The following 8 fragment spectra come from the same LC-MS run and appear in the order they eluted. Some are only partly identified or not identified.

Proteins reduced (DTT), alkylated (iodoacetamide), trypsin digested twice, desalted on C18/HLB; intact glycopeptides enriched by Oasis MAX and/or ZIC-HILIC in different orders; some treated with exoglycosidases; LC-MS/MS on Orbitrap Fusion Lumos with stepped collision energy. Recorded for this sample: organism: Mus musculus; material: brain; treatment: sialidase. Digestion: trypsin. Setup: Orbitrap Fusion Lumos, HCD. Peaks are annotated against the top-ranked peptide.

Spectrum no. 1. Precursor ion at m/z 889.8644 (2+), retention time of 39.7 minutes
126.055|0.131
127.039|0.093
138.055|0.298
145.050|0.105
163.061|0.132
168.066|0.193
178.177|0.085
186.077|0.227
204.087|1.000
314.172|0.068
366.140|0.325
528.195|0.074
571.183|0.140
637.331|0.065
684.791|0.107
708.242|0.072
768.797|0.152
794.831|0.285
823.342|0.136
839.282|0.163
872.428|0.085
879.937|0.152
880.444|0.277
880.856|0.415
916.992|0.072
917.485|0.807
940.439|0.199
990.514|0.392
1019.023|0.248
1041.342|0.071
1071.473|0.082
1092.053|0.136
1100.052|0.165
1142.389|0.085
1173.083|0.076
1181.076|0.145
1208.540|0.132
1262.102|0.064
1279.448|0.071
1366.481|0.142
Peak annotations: 880.86 -> precursor-18^2, 794.83 -> b14^2, 940.44 -> b9, 839.28 -> y7, 768.80 -> y14^2, 1366.48 -> y12, 571.18 -> y5, 823.34 -> b15^2, 1208.54 -> b11, 684.79 -> b12^2, 1142.39 -> y10, 1071.47 -> b10, 708.24 -> y6, 1041.34 -> y9, 1279.45 -> y11, 314.17 -> b3, 637.33 -> b6
Leading candidate: LEAVSHTSDMHC(cam)GYGD
ID confidence: 0.99
Chemical formula: C72H107N21O28S2; Monoisotopic mass: 1777.7036 Da; Explained intensity: 31%; Cleavages seen: 12 of 15; Protein's organism: Mus musculus; Precursor neutral mass: 1777.714 Da; Stretches of unproven order: L1-E2, S8-D9, G13-Y14

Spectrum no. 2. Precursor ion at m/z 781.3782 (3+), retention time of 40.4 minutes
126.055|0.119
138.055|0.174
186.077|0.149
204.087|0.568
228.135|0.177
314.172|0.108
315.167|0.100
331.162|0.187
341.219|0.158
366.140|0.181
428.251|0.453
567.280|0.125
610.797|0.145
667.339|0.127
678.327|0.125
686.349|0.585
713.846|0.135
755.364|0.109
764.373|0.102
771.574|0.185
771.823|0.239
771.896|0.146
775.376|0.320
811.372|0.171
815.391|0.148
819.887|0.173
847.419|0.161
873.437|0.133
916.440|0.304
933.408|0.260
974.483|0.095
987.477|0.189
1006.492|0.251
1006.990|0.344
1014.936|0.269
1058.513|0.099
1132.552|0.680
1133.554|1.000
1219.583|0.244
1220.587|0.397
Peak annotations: 686.35 -> y8, 1006.99 -> y22^2 13C, 775.38 -> precursor-18^3, 916.44 -> y10, 1006.49 -> y22^2, 987.48 -> y11, 331.16 -> b4, 819.89 -> b18-18^2, 815.39 -> y9, 713.85 -> b16^2, 678.33 -> b15^2, 755.36 -> b17-18^2, 764.37 -> b17^2, 315.17 -> y3-18, 1058.51 -> y12
Leading candidate: SAATPAAAEKDEAAAATEPGAGAADK
ID confidence: 0.60
Competing matches: another sequence or form (confidence 0.40)
Precursor neutral mass: 2341.113 Da

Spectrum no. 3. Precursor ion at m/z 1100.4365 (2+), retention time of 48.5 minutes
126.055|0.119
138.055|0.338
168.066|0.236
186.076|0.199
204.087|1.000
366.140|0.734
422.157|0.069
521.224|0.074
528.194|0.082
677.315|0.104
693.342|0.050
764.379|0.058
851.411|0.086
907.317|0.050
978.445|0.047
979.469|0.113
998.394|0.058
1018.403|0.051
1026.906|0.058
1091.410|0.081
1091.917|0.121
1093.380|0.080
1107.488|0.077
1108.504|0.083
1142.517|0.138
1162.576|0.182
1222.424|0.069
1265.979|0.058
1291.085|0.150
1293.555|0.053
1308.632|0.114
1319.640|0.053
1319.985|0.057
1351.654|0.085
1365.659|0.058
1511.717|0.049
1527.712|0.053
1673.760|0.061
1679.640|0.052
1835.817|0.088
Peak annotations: 1091.92 -> precursor-17^2, 1091.41 -> precursor-18^2, 1093.38 -> y10, 1107.49 -> b10, 1293.56 -> b12, 907.32 -> y8
Leading candidate: DYEEVAVDSVEGEGEEEGEE
ID confidence: 0.60
Competing matches: another sequence or form (confidence 0.40)
Precursor neutral mass: 2198.858 Da

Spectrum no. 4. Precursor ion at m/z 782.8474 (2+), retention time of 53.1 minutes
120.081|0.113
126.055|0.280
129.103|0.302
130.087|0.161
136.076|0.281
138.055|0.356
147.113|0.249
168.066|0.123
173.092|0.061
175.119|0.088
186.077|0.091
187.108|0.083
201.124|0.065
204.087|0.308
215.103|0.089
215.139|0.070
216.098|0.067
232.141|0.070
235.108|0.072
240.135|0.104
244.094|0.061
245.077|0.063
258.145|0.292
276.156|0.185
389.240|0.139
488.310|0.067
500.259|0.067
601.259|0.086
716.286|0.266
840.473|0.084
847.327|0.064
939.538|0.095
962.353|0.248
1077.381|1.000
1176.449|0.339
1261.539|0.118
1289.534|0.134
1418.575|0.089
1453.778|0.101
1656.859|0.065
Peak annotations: 1077.38 -> b9, 1176.45 -> b10, 129.10 -> y1-18, 258.15 -> y2-18, 716.29 -> b6, 147.11 -> y1, 962.35 -> b8, 276.16 -> y2, 130.09 -> y1-17, 389.24 -> y3, 1289.53 -> b11, 1261.54 -> a11, 1418.58 -> b12, 215.10 -> int(DV), 601.26 -> b5, 187.11 -> int(DV-28), 488.31 -> y4, 847.33 -> b7, 245.08 -> int(ED)
Leading candidate: DRAEEDMDDVLEK
ID confidence: 0.99
Chemical formula: C62H101N17O28S; Monoisotopic mass: 1563.6723 Da; Explained intensity: 60%; Cleavages seen: 8 of 12; Protein's organism: Mus musculus; Precursor neutral mass: 1563.680 Da; Stretches of unproven order: D1-E5

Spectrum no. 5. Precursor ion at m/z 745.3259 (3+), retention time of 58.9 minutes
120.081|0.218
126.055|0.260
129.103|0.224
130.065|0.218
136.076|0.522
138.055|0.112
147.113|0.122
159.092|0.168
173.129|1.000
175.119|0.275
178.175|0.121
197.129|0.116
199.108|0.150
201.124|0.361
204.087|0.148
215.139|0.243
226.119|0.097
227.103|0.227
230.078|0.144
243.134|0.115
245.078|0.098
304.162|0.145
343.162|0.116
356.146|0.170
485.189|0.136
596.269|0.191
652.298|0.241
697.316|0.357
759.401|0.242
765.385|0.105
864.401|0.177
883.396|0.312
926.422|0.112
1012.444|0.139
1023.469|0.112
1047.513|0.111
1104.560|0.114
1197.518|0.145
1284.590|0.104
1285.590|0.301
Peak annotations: 173.13 -> a2, 136.08 -> Y immonium, 201.12 -> b2, 697.32 -> y5, 883.40 -> y6, 175.12 -> y1, 215.14 -> int(LE-28), 596.27 -> y4, 159.09 -> W immonium, 304.16 -> y2, 1197.52 -> y9, 230.08 -> int(ND), 1012.44 -> y7, 343.16 -> int(NDL), 243.13 -> int(LE), 245.08 -> int(ED)
Leading candidate: TVNDLEDSYGQQ(deam)WTYEQ(deam)R
ID confidence: 0.85
Competing matches: another sequence or form (confidence 0.15)
Chemical formula: C96H136N24O38; Monoisotopic mass: 2232.9447 Da; Explained intensity: 52%; Cleavages seen: 8 of 17; Precursor neutral mass: 2232.956 Da; Stretches of unproven order: T1-V2, N3-Y9, G10-Q11, Y15-E16

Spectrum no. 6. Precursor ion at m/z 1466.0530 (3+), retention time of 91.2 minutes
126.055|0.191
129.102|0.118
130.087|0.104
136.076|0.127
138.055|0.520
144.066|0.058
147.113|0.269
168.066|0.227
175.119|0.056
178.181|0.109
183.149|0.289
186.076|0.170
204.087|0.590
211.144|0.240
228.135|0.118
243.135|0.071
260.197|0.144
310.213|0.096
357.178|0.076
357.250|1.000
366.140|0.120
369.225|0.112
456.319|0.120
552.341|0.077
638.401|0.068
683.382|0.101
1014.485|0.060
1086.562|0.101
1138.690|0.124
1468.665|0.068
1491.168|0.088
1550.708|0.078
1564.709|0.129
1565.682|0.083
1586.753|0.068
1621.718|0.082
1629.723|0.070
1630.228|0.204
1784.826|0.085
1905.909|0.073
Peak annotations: 357.25 -> y3, 147.11 -> y1, 1630.23 -> b29^2 13C, 260.20 -> y2, 136.08 -> Y immonium, 1138.69 -> y10, 456.32 -> y4, 228.14 -> b2, 129.10 -> y1-18, 130.09 -> y1-17, 683.38 -> int(PIVLEM), 1086.56 -> b10, 310.21 -> int(PIV), 552.34 -> int(PIVLE), 357.18 -> b3, 1629.72 -> b29^2
Leading candidate: LNQ(deam)ATVTSNRPGLFYGQC(cam)SEIC(cam)GSNHSFMPIVLEMVPLK
ID confidence: 0.55
Competing matches: another sequence or form (confidence 0.45)
Precursor neutral mass: 4395.137 Da

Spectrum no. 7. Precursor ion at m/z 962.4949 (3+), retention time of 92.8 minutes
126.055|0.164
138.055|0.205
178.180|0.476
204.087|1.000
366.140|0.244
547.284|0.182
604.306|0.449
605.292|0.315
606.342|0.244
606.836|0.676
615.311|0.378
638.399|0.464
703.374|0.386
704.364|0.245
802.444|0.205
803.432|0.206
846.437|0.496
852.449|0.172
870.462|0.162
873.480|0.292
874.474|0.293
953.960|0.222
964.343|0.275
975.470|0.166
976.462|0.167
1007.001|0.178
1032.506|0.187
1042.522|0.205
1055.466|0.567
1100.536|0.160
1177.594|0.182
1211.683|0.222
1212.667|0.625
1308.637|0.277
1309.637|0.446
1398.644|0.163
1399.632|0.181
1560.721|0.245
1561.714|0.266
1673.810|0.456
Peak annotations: 606.84 -> y13^2, 1212.67 -> y13, 846.44 -> b8, 1673.81 -> b16, 604.31 -> y7, 703.37 -> y8, 873.48 -> y10, 1561.71 -> b15 13C, 1560.72 -> b15, 802.44 -> y9, 1032.51 -> b10, 547.28 -> y6, 870.46 -> y18^2
Leading candidate: LQDAFSAIGQ(deam)NADLDLPQ(deam)IAVVGGQSAGK
ID confidence: 0.70
Competing matches: LQDAFSAIGQN(deam)ADLDLPQ(deam)IAVVGGQSAGK (confidence 0.05); LQ(deam)DAFSAIGQNADLDLPQ(deam)IAVVGGQSAGK (confidence 0.05); another sequence or form (confidence 0.20)
The peaks do not settle the modification site.
Precursor neutral mass: 2884.463 Da

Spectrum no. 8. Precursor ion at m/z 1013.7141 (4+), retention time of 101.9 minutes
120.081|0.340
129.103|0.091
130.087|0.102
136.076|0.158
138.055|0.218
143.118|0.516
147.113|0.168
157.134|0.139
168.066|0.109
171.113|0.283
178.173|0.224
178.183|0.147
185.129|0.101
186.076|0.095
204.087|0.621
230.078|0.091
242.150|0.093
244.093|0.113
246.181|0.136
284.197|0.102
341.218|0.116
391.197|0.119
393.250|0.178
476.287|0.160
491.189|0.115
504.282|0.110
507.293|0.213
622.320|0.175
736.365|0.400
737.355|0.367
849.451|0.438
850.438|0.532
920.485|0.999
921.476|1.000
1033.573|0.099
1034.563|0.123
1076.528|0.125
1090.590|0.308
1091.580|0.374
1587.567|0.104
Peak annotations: 920.49 -> y8, 143.12 -> a2, 849.45 -> y7, 736.37 -> y6, 120.08 -> F immonium, 1090.59 -> y10, 171.11 -> b2, 507.29 -> y4, 393.25 -> y3, 622.32 -> y5, 147.11 -> y1, 476.29 -> a5, 136.08 -> Y immonium, 157.13 -> int(IA-28), 246.18 -> y2, 1076.53 -> b10, 341.22 -> b4, 491.19 -> int(NDNF), 244.09 -> int(DQ), 504.28 -> b5, 130.09 -> y1-17, 284.20 -> b3, 185.13 -> int(IA), 1033.57 -> y9, 242.15 -> int(AGI), 129.10 -> y1-18, 230.08 -> int(ND)
Leading candidate: GILGYTEDQVVSC(cam)DFN(deam)SN(deam)SHSSTFDAGAGIALNDNFVK
ID confidence: 0.50
Competing matches: GILGYTEDQVVSC(cam)DFN(deam)SNSHSSTFDAGAGIALNDNFVK selected as M+1 (confidence 0.15); GILGYTEDQVVSC(cam)DFN(deam)SNSHSSTFDAGAGIALN(deam)DNFVK (confidence 0.05); GILGYTEDQVVSC(cam)DFNSN(deam)SHSSTFDAGAGIALN(deam)DNFVK (confidence 0.05); another sequence or form (confidence 0.25)
Precursor neutral mass: 4050.827 Da